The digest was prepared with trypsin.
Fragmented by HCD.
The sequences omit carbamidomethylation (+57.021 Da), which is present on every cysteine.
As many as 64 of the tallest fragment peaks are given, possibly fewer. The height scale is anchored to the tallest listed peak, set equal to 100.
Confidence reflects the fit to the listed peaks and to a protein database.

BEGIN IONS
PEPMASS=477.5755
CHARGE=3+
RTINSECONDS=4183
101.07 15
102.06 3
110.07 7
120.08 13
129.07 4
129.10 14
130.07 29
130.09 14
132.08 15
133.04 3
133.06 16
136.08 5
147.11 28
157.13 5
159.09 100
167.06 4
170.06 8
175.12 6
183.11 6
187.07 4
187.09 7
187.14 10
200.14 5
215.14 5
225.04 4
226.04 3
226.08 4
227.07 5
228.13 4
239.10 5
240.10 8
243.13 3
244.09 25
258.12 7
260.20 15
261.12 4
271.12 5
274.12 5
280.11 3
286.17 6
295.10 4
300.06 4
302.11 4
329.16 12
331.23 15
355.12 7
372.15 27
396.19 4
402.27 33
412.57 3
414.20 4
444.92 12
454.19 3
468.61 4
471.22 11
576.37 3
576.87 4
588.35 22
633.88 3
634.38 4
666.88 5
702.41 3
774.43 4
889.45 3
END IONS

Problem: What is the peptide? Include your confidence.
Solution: DQQVADWWAALK
How sure: 99%

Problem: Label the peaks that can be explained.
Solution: y1 = 147.11; y2 = 260.20; y3 = 331.23; y4 = 402.27; y5 = 588.35; y6 = 774.43; y7 = 889.45; b2 = 244.09; b3 = 372.15; b4 = 471.22; y1-H2O = 129.10; y1-NH3 = 130.09; y5-NH3++ = 286.17; b2-H2O = 226.08; b2-NH3 = 227.07; b3-NH3 = 355.12; b4-NH3 = 454.19; int(AD) = 187.07; int(QV-CO) = 200.14; int(QV) = 228.13; int(WA) = 258.12; int(DW-CO) = 274.12; int(DW) = 302.11; int(WAA) = 329.16; int(QVAD) = 414.20; immonium Q = 101.07; immonium W = 159.09

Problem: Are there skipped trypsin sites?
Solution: There are none.

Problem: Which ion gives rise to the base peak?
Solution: mz=159.09; ion=immonium W; description=the immonium ion of tryptophan

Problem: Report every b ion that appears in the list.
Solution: b2, b3 and b4.